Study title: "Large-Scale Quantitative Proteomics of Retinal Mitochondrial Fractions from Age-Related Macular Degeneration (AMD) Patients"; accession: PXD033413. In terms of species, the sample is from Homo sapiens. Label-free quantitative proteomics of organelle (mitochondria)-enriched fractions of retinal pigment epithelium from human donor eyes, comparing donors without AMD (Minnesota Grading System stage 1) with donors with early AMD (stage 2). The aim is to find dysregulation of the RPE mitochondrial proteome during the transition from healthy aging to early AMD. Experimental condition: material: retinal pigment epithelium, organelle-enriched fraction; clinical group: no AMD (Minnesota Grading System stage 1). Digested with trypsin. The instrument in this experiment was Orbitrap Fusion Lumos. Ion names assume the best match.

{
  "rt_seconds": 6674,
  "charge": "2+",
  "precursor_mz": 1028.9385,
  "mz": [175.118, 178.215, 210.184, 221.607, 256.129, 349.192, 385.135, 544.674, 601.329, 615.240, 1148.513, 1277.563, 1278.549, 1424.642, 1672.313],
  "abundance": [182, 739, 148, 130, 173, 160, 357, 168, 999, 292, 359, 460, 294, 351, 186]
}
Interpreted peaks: y1 +R (175.118), y5 (601.329), y9 (1148.513), y10 +E (1277.563), y11 +F (1424.642), b4 (385.135), b6-H2O (615.240)
Top candidate: [-17.0265]-QTGDFTFEC[+57.0215]NC[+57.0215]LPETVR [probable, 90%]
Monoisotopic mass: 2055.8666 Da
Matched intensity: 60%
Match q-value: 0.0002
Order not shown by the fragments: Q1-D4, F5-T6, C9-L12, P13-V16